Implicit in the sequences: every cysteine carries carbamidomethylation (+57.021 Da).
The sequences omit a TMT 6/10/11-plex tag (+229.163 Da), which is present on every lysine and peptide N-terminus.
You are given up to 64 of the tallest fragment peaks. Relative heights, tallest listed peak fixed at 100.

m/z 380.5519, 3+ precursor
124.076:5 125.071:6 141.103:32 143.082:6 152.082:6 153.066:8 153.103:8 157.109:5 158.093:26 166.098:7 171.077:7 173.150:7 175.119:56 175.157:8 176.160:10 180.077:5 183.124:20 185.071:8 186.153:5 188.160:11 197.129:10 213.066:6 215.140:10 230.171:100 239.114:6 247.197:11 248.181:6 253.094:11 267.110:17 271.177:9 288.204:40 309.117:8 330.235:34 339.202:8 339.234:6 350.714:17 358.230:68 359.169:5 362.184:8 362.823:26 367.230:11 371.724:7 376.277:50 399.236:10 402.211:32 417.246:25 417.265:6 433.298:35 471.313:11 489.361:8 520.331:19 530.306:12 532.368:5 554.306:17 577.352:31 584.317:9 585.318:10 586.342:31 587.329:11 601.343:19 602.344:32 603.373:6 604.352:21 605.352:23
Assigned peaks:
ion	m/z
y1+ +R	175.119
y2+ +L	288.204
y3+ +E	417.246
y4+ +H	554.306
b1+ +Q	358.230
b2+ +L	471.313
b3+ +D	586.342
y1-H2O+	157.109
y1-NH3+	158.093
y2-NH3+	271.177
y3-H2O+	399.236
a1+	330.235
intact tag	230.171
Proposed peptides:
1) QLDHELR	0.99
Molecular formula: C46[13C]4H83N14[15N]O15 | Calculated mass: 1138.6298 Da | Intensity explained: 40% | Cleavages seen: 6 of 6 | Protein: [F-actin]-monooxygenase MICAL1 (Mical1, Q8VDP3) | Protein's organism: Mus musculus | Observed mass: 1138.634 Da | Stretches of unproven order: none

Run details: Biological source: Mus musculus. Sample details: material: spinal cord, Triton X-100 insoluble fraction; extract: 0.5% Triton X-100 insoluble fraction. enzyme=trypsin. The instrument was Orbitrap Fusion Lumos.